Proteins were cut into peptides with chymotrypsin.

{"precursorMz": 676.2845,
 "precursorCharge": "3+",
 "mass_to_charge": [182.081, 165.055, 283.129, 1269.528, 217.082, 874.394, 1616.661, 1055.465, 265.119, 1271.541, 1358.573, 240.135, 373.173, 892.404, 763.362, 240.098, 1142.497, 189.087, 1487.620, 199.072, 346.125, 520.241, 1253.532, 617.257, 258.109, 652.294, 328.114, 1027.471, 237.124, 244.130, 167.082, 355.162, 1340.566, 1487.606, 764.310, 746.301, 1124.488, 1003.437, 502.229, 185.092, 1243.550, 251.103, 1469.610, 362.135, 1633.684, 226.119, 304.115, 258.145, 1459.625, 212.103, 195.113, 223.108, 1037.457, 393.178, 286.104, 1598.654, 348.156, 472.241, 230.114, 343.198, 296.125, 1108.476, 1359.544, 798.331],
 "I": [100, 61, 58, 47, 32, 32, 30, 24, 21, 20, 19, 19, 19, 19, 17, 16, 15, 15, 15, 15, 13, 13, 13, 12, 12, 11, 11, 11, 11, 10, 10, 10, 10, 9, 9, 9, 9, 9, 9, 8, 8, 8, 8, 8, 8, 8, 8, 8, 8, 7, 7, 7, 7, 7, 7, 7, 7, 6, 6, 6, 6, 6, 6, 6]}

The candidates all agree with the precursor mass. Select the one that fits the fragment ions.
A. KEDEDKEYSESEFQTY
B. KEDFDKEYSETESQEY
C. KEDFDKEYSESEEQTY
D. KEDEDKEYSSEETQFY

Answer C: KEDFDKEYSESEEQTY. The counts of b and y ions that match are 11 for A, 9 for B, 13 for C and 8 for D.

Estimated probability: 95%
Peak labels: y1 at 182.08, internal SE-28 at 189.09, internal SE-18 at 199.07, internal QT-18 at 212.10, internal SE at 217.08, internal YS-28 at 223.11, internal QT at 230.11, internal EQ-18 at 240.10, b2-18 at 240.14, internal DK at 244.13, internal YS at 251.10, internal EQ at 258.11, b2 at 258.15, y2-18 at 265.12, y2 at 283.13, internal SES-18 at 286.10, internal SES at 304.12, internal ESE-18 at 328.11, internal ESE at 346.13, b3-18 at 355.16, b3 at 373.17, y3-18 at 393.18, b4-18 at 502.23, b4 at 520.24, b5-18 at 617.26, b6 at 763.36, b7-18 at 874.39, b7 at 892.40, a8 at 1027.47, b8-18 at 1037.46, b8 at 1055.47, b9-18 at 1124.49, b9 at 1142.50, a10 at 1243.55, b10-18 at 1253.53, b10 at 1271.54, b11-18 at 1340.57, b11 at 1358.57, a12 at 1459.63, b12-18 at 1469.61, b12 at 1487.62, b13-18 at 1598.65, b13 at 1616.66